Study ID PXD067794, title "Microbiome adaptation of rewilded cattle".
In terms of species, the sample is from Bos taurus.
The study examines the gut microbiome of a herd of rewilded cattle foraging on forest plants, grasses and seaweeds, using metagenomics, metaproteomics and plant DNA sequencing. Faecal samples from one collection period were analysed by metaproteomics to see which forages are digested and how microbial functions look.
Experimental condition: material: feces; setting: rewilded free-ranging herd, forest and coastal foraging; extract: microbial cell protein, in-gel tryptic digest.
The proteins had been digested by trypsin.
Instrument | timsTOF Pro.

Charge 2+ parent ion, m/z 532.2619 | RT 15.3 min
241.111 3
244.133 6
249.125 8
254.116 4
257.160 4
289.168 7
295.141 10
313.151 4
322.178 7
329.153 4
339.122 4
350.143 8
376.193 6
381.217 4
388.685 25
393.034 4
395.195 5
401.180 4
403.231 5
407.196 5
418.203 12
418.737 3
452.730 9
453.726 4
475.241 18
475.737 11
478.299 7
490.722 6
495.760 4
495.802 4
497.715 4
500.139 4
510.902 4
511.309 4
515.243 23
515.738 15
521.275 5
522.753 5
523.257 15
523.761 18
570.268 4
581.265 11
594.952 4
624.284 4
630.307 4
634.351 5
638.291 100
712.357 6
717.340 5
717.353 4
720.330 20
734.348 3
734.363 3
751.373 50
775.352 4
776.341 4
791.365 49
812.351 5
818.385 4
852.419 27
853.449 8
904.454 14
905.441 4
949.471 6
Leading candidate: NPTIGYENR - near certain, 99%
PTMs: none
Molecular formula: C45H70N14O16
Theoretical neutral mass: 1062.5094 Da
Precursor error: -0.2 ppm
Share of listed intensity explained: 44%
Cleavages seen: 7 of 8
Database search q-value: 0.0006
From protein: Galectin-3-binding protein (LGALS3BP, A7E3W2)
Protein positions: 483-491
Organism: Bos taurus
Residues whose order the peaks leave open: N8-R9
Peak annotations:
241.111 3 ?
244.133 6 ?
249.125 8 ?
254.116 4 ?
257.160 4 ?
289.168 7 ?
295.141 10 b3-H2O
313.151 4 b3
322.178 7 ?
329.153 4 ?
339.122 4 ?
350.143 8 ?
376.193 6 y6²⁺
381.217 4 ?
388.685 25 ?
393.034 4 ?
395.195 5 ?
401.180 4 y3-NH3
403.231 5 ?
407.196 5 ?
418.203 12 y3
418.737 3 ?
452.730 9 ?
453.726 4 ?
475.241 18 y8²⁺
475.737 11 ?
478.299 7 ?
490.722 6 ?
495.760 4 ?
495.802 4 ?
497.715 4 ?
500.139 4 ?
510.902 4 ?
511.309 4 ?
515.243 23 ?
515.738 15 ?
521.275 5 ?
522.753 5 ?
523.257 15 precursor-H2O²⁺
523.761 18 precursor-H2O²⁺ isotope
570.268 4 ?
581.265 11 y4
594.952 4 ?
624.284 4 ?
630.307 4 ?
634.351 5 ?
638.291 100 y5
712.357 6 ?
717.340 5 ?
717.353 4 ?
720.330 20 ?
734.348 3 y6-NH3
734.363 3 ?
751.373 50 y6
775.352 4 b7
776.341 4 ?
791.365 49 ?
812.351 5 ?
818.385 4 ?
852.419 27 y7
853.449 8 ?
904.454 14 ?
905.441 4 ?
949.471 6 y8